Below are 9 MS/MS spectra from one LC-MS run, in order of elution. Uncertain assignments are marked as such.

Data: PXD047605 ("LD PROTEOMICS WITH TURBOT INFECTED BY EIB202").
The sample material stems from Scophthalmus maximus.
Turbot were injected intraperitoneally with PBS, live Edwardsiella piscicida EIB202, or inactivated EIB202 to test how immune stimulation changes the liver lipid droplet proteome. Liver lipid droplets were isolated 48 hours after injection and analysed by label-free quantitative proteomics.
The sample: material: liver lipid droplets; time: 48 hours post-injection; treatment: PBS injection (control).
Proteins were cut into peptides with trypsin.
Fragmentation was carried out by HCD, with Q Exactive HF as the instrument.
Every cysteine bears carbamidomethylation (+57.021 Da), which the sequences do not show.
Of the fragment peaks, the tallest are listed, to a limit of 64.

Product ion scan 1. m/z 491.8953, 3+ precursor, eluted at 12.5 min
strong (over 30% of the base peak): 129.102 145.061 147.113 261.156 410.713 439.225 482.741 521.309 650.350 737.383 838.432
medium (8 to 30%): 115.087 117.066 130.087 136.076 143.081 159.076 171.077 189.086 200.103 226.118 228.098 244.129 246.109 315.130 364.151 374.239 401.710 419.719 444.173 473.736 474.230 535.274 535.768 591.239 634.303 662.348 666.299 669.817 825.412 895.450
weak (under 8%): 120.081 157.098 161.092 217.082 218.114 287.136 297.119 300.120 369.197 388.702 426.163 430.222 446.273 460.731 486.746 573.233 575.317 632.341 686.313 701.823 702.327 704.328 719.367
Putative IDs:
  AADM(+15.99)PHM(+15.99)DIEALK | highly likely
Intensity explained: 17% | Backbone bonds with an ion: 5 of 12 | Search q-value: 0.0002
Annotated peaks:
115.087 → a2
129.102 → y1-H2O
130.087 → y1-NH3
143.081 → b2
147.113 → y1
486.746 → y8^2
535.274 → y9^2
634.303 → y11-CH4SO^2
666.299 → y11^2
701.823 → y12^2
702.327 → y12^2 isotope
Probable second peptide in the scan: SGTSEFLNK (2+), giving b2 145.061, b3 246.109, y2 261.156, y3 374.239, y4 521.309, y5 650.350, y6 737.383, y7 838.432, y8 895.450

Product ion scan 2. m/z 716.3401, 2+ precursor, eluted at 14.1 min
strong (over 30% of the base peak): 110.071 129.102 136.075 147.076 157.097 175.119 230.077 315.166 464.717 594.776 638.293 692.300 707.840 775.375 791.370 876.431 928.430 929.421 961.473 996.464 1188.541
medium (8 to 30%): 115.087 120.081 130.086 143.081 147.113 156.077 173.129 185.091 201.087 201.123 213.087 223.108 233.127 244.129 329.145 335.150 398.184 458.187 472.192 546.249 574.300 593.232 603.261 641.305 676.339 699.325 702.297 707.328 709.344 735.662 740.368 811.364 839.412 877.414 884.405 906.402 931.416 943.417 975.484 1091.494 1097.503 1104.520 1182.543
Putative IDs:
  GVSPYHVVEECR | almost certain
Intensity explained: 50% | Backbone bonds with an ion: 9 of 11 | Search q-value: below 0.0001
Annotated peaks:
110.071 → imm(H)
129.102 → a2
136.075 → imm(Y)
157.097 → b2
175.119 → y1
185.091 → int. SP
244.129 → b3
335.150 → y2
398.184 → int. PYH
464.717 → y7^2
546.249 → y8^2
593.232 → y4
594.776 → y9^2
638.293 → y10^2
641.305 → b6
692.300 → y5
707.328 → precursor-H2O^2
740.368 → b7
791.370 → y6
928.430 → y7
1091.494 → y8
1188.541 → y9

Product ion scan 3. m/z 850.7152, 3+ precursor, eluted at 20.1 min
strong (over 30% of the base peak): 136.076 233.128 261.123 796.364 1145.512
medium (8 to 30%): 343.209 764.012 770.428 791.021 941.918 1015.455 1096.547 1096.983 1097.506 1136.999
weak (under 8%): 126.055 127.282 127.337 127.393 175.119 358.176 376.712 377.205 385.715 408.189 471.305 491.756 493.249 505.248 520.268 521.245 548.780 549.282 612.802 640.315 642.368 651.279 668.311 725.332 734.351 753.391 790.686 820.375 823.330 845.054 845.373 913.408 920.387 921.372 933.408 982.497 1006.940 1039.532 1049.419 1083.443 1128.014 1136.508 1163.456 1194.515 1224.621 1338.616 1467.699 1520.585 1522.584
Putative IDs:
  YPPYFGGEGDENQGGPDQGNKPAR | almost certain
Intensity explained: 85% | Backbone bonds with an ion: 17 of 23 | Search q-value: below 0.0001
Annotated peaks:
136.076 → imm(Y)
175.119 → y1
233.128 → a2
261.123 → b2
343.209 → y3
358.176 → b3
377.205 → y7-NH3^2
385.715 → y7^2
408.189 → int. PYF
471.305 → y4
491.756 → y9^2
505.248 → int. PPYF
520.268 → y10^2
521.245 → b4
548.780 → y11^2
549.282 → y11^2 isotope
612.802 → y12^2
640.315 → a5
642.368 → y6
651.279 → int. PYFGGE
668.311 → b5
725.332 → b6
734.351 → y14^2
764.012 → y22^3
770.428 → y7
796.364 → y23^3
820.375 → y16^2
913.408 → y18^2
933.408 → y19-NH3^2
941.918 → y19^2
1006.940 → y20-NH3^2
1015.455 → y20^2
1039.532 → y10
1083.443 → b10
1096.547 → y11
1096.983 → y21^2
1136.508 → y22-H2O^2
1136.999 → y22-NH3^2
1145.512 → y22^2
1467.699 → y14

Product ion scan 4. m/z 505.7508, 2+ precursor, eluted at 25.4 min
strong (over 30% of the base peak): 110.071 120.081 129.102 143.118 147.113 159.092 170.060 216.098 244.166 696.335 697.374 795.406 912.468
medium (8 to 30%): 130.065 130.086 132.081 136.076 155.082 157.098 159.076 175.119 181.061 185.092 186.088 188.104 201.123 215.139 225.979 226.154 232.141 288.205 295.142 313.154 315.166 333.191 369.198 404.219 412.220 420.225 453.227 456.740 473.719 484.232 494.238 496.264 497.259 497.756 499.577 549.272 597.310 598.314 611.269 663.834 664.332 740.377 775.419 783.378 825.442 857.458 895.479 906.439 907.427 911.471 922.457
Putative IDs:
  SQVFESWK | almost certain
Intensity explained: 40% | Backbone bonds with an ion: 6 of 7 | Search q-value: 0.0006
Annotated peaks:
120.081 → imm(F)
129.102 → y1-H2O
130.086 → y1-NH3
147.113 → y1
159.092 → imm(W)
188.104 → a2
216.098 → b2
315.166 → b3
333.191 → y2
420.225 → y3
453.227 → y7-H2O^2
549.272 → y4
696.335 → y5
795.406 → y6
906.439 → y7-NH3

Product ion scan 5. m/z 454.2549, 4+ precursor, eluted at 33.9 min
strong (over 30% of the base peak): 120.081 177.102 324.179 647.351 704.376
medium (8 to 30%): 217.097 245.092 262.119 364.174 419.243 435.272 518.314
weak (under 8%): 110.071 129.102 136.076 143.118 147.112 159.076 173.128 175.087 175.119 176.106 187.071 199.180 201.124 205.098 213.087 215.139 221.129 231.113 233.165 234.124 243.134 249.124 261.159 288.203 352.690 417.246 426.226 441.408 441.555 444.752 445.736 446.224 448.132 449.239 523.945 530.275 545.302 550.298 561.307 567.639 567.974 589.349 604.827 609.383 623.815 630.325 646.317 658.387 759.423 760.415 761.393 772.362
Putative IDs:
  LLELHSPDGQHTVVLR | more likely than not
  VRDIELVNDLPDFLR | less likely
Annotated peaks, assuming the first:
110.071 → imm(H)
175.119 → y1
199.180 → a2
288.203 → y2
449.239 → y12^3
561.307 → y10^2
567.639 → y15^3
567.974 → y15^3 isotope
604.827 → y11^2

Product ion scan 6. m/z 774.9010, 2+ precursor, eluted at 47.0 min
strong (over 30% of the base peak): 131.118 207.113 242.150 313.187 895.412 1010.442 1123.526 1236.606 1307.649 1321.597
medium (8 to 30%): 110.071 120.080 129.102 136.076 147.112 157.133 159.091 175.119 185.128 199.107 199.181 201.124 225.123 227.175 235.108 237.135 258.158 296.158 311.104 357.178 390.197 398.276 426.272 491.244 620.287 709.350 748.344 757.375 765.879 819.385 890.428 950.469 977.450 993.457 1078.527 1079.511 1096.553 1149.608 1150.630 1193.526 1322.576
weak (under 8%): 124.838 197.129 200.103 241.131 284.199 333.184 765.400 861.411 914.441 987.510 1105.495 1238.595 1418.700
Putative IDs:
  LQALLDFQETGGEK | almost certain
Intensity explained: 60% | Backbone bonds with an ion: 10 of 13 | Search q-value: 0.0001
Annotated peaks:
120.080 → imm(F)
129.102 → y1-H2O
147.112 → y1
157.133 → int. AL-CO
185.128 → int. AL
199.181 → int. LL-CO
200.103 → int. QA
225.123 → b2-NH3
227.175 → int. LL
242.150 → b2
296.158 → b3-NH3
313.187 → b3
390.197 → y4
398.276 → a4
426.272 → b4
491.244 → y5
620.287 → y6
709.350 → y13-H2O^2
748.344 → y7
895.412 → y8
1010.442 → y9
1123.526 → y10
1236.606 → y11
1307.649 → y12

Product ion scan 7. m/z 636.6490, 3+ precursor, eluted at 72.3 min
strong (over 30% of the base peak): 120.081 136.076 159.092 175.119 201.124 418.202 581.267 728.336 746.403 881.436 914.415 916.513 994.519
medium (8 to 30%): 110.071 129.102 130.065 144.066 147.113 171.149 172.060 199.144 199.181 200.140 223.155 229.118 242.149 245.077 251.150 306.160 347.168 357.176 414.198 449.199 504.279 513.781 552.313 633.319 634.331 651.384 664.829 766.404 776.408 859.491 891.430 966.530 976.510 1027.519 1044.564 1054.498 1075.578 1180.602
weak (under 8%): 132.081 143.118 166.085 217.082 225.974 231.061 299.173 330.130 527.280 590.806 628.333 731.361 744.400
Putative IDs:
  HLSTLVDDIWFYAGDR | almost certain
Intensity explained: 61% | Backbone bonds with an ion: 11 of 15 | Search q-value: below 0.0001
Annotated peaks:
110.071 → imm(H)
120.081 → imm(F)
136.076 → imm(Y)
159.092 → imm(W)
175.119 → y1
201.124 → int. LS
223.155 → a2
231.061 → int. DD
251.150 → b2
330.130 → int. VDD
347.168 → y3
418.202 → y4
449.199 → y7-NH3^2
552.313 → b5
581.267 → y5
590.806 → b10^2
651.384 → b6
728.336 → y6
766.404 → b7
881.436 → b8
914.415 → y7
966.530 → a9
976.510 → b9-H2O
994.519 → b9
1180.602 → b10
Probable second peptide in the scan: DLQGIIEEISR (2+), giving b2 229.118, b3 357.176, b4 414.198, y4 504.279, b5 527.280, y5 633.319, y6 746.403, y7 859.491, y8 916.513, y9 1044.564

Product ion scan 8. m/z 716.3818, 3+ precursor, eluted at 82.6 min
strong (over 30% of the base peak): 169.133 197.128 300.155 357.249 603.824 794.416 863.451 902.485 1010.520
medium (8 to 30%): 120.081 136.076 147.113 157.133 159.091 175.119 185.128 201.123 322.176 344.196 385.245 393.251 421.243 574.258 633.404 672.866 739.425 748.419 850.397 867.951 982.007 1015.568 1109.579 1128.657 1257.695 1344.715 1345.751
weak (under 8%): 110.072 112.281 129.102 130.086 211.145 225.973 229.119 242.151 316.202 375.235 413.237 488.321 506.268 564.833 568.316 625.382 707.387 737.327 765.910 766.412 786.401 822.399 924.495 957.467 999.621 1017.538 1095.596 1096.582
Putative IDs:
  LADLFGWSELIYNHLTVR | almost certain
Intensity explained: 38% | Backbone bonds with an ion: 16 of 17 | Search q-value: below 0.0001
Annotated peaks:
110.072 → imm(H)
120.081 → imm(F)
136.076 → imm(Y)
157.133 → a2
159.091 → imm(W)
175.119 → y1
185.128 → b2
300.155 → b3
375.235 → y3
385.245 → a4
413.237 → b4
488.321 → y4
564.833 → y9^2
625.382 → y5
672.866 → y11^2
739.425 → y6
765.910 → y12^2
766.412 → y12^2 isotope
794.416 → y13^2
867.951 → y14^2
902.485 → y7
924.495 → y15^2
982.007 → y16^2
1015.568 → y8
1017.538 → y17^2
1128.657 → y9
1257.695 → y10
1344.715 → y11

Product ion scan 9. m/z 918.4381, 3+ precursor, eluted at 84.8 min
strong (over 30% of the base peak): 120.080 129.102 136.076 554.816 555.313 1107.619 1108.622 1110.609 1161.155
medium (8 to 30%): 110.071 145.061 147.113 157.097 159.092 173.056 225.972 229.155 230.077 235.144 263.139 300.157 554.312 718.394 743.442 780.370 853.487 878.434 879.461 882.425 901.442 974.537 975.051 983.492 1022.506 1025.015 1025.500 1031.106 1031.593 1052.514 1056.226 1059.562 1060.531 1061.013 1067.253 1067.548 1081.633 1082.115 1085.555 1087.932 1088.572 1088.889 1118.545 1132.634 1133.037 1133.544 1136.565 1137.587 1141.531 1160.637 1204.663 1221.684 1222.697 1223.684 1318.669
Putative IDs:
  GVDNTFADELMELSTAIEHQEYIK | highly likely
Intensity explained: 19% | Backbone bonds with an ion: 6 of 23 | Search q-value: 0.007
Annotated peaks:
110.071 → imm(H)
120.080 → imm(F)
129.102 → a2
136.076 → imm(Y)
147.113 → y1
157.097 → b2
1025.015 → y17^2
1059.562 → y8
1060.531 → y18^2
1318.669 → y11